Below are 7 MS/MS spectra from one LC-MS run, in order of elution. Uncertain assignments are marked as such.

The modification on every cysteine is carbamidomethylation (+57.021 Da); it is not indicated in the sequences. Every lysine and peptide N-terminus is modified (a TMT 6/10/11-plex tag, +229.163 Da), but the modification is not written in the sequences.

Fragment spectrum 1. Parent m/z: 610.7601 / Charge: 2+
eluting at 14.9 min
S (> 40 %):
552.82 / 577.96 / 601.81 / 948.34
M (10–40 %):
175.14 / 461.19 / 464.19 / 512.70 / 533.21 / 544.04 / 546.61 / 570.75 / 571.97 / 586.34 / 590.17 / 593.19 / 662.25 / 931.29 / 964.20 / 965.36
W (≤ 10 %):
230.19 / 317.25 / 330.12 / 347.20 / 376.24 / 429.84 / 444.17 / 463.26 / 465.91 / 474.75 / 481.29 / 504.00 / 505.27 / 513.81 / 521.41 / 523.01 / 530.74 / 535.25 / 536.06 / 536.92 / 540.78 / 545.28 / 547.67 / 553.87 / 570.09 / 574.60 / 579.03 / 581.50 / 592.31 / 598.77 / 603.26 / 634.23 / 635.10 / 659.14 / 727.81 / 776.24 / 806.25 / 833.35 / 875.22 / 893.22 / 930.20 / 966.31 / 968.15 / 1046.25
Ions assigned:
175.14	y1+
317.25	b1+
347.20	y3+
461.19	y4+
464.19	b2+
533.21	b3-H3PO4+
590.17	y5+
601.81	precursor-H2O++
603.26	a3+
659.14	y6-H3PO4+
662.25	b4-H3PO4+
776.24	b5-H3PO4+
806.25	y7-H3PO4+
833.35	b6-H3PO4+
931.29	b6+
948.34	b7-H3PO4+
1046.25	b7+
Proposed peptide: SFS(+79.97)ENGDR
Assignment confidence: very strong, 98%
Next best: none in contention
Modified residues: phosphorylation on S3 | Backbone bonds with an ion: 7 of 7 | Protein's organism: Homo sapiens

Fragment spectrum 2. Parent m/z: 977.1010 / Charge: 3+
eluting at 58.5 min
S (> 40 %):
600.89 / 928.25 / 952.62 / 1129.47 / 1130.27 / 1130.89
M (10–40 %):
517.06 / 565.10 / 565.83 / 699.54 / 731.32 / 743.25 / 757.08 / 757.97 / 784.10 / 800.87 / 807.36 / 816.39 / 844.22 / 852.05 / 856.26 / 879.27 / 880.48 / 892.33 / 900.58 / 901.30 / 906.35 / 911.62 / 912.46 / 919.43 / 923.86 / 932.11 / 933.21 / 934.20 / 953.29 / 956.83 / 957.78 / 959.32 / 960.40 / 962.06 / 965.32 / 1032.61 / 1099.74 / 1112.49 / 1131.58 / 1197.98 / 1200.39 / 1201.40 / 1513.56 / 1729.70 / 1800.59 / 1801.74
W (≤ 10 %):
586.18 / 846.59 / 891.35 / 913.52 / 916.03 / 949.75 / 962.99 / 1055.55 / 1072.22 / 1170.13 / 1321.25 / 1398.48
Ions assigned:
517.06	y4+
600.89	y11++
731.32	y6+ or b5+
800.87	b12++
816.39	b13-H3PO4++ or a6+
852.05	b14-H3PO4++
856.26	b13-H2O++
901.30	b14++
933.21	y8+
949.75	b15++ or b16-H3PO4++
1099.74	y19++ or b18++
1112.49	y10-NH3+ or a8+
1129.47	y10+
1130.27	y10+ isotope
1197.98	b20-H2O++
1200.39	y11+
1201.40	y11+ isotope
1321.25	b22++
1398.48	b10+
1513.56	b11+
1729.70	b13+
1800.59	b14+
1801.74	b14+ isotope
Proposed peptide: QSATNLES(+79.97)EEDSEAPVDSTLNNNR
Assignment confidence: weak, 55%
Next best: QS(+79.97)ATNLESEEDSEAPVDSTLNNNR [very weak, 20%]; QSAT(+79.97)NLESEEDSEAPVDSTLNNNR [very weak, 10%]
The peaks do not settle the modification site.
Protein's organism: Homo sapiens

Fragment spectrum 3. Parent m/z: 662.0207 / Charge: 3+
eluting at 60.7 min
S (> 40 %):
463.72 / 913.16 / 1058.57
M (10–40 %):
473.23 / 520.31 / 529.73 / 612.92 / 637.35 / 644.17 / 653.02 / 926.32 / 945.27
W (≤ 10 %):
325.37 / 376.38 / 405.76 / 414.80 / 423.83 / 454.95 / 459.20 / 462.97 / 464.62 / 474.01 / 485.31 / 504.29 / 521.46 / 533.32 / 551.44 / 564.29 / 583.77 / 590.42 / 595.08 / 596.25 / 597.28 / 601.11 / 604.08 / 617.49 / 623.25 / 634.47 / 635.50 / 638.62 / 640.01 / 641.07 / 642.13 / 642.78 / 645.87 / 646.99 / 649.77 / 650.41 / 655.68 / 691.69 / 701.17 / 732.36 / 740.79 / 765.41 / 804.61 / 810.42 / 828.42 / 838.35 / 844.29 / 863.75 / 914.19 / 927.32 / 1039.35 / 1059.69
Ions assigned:
376.38	y1+
463.72	y6++
473.23	b7++
504.29	y2+
520.31	y7++
529.73	b8++
612.92	b10-H3PO4++
642.13	y10-H3PO4++
644.17	y4-H2O+
653.02	b10-H2O++
732.36	b5+
926.32	y6+
927.32	y6+ isotope
945.27	b7+
1039.35	y7+
1058.57	b8+
1059.69	b8+ isotope
Proposed peptide: TSVSQNVIPS(+79.97)SAQK
Assignment confidence: weak, 50%
Next best: TSVSQNVIPSS(+79.97)AQK [weak, 50%]
The peaks do not settle the modification site.
Protein's organism: Homo sapiens

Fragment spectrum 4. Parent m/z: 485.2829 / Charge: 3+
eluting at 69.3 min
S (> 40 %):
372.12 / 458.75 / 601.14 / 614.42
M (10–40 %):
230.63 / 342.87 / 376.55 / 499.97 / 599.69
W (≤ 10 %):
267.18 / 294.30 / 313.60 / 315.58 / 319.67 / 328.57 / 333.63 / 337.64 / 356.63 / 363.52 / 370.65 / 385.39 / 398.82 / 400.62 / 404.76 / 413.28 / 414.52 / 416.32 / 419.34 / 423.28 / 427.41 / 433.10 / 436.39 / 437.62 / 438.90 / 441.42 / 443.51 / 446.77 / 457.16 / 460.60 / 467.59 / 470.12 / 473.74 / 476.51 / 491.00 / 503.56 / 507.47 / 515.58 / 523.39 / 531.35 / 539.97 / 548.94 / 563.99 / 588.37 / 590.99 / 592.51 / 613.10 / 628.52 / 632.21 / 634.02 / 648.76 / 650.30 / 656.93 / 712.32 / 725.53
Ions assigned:
372.12	y4++
376.55	y1+
491.00	b7-H3PO4++
614.42	b4-H3PO4+
712.32	b4+
Proposed peptide: LGMT(+79.97)PIRK
Assignment confidence: very strong, 98%
Next best: none in contention
Modified residues: phosphorylation on T4 | Backbone bonds with an ion: 2 of 7 | Protein's organism: Homo sapiens

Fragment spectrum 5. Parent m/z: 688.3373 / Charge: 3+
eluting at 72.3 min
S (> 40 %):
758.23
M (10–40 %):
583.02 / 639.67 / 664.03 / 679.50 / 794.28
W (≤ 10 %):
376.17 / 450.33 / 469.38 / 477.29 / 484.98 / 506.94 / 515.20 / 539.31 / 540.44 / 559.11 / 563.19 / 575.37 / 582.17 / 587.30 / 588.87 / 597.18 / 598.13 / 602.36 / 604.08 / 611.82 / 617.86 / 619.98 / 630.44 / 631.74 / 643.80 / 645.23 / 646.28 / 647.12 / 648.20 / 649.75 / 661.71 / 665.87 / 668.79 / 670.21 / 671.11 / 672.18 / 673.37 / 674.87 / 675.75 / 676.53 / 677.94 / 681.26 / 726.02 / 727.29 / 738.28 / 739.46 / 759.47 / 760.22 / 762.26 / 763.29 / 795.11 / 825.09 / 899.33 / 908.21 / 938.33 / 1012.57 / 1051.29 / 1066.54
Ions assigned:
450.33	y9++
506.94	y10++
515.20	b3-H3PO4+
583.02	b8++ or y16+++
602.36	b9-H3PO4++
619.98	y12++
726.02	y14++
727.29	b5-H3PO4+
762.26	y8+
763.29	y8+ isotope
899.33	y9+
938.33	b6+
1066.54	b8-H3PO4+
Proposed peptide: SES(+79.97)PDLILHDSGVSAAR
Assignment confidence: strong, 90%
Next best: S(+79.97)ESPDLILHDSGVSAAR [very weak, 10%]
The peaks do not settle the modification site.
Modified residues: phosphorylation on S3 | Backbone bonds with an ion: 6 of 16 | Protein's organism: Homo sapiens

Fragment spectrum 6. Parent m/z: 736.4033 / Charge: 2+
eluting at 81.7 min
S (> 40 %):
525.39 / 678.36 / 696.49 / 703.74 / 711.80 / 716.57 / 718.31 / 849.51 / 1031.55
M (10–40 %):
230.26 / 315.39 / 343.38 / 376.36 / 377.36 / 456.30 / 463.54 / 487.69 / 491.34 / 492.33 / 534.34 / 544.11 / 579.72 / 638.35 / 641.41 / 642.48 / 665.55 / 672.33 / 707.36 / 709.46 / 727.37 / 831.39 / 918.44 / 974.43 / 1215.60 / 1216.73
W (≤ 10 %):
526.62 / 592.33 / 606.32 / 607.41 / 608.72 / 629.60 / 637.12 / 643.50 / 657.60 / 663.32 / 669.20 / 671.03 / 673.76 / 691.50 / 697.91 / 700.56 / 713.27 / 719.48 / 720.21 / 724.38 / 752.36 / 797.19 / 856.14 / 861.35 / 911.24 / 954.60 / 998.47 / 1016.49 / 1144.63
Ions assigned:
315.39	a1+
343.38	b1+
376.36	y1+
456.30	b2+
463.54	y2+
525.39	b3-H3PO4+
534.34	y3+
665.55	y4+
709.46	b5-H3PO4+
727.37	precursor-H2O++
752.36	y5+
849.51	y6+
918.44	y7-H3PO4+
998.47	y7-H2O+ or b8-H3PO4+
1016.49	y7+
1031.55	y8-H3PO4+
Proposed peptide: ILS(+79.97)PSMASK
Assignment confidence: very strong, 99%
Next best: none in contention
Modified residues: phosphorylation on S3 | Backbone bonds with an ion: 8 of 8 | Protein's organism: Homo sapiens

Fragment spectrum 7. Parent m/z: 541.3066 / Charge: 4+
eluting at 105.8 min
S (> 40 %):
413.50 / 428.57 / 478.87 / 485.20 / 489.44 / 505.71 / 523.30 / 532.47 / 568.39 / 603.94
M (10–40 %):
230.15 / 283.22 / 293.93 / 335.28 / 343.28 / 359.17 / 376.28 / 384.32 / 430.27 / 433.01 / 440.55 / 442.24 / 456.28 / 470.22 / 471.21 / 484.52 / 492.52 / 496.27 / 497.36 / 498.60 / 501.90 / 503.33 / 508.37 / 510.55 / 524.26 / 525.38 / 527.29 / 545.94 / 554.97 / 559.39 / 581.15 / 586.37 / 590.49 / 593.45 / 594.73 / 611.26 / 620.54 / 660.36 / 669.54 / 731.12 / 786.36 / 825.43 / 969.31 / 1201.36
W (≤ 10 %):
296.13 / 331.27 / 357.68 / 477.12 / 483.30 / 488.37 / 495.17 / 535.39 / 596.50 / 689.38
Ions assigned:
293.93	y3++
343.28	b1+
359.17	y1-NH3+
376.28	y1+
384.32	y4++
413.50	b6++
430.27	b2+
478.87	b7++
489.44	y2+
554.97	y9-H3PO4++
568.39	y8++ or y3-H2O+
586.37	y3+
593.45	b10++
603.94	y9++
620.54	y10-H3PO4++
669.54	y10++ or y4-H3PO4+
825.43	b6+
Proposed peptide: ISLPGQMAGTPIT(+79.97)PLK
Assignment confidence: strong, 95%
Next best: none in contention
Modified residues: phosphorylation on T13 | Backbone bonds with an ion: 9 of 15 | Protein's organism: Homo sapiens

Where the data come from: Organism(s): Homo sapiens. The proteins had been digested by trypsin. MS/MS on Orbitrap Fusion Lumos, fragmentation by CID. MS2 resolution: low (0.5 m/z tolerance).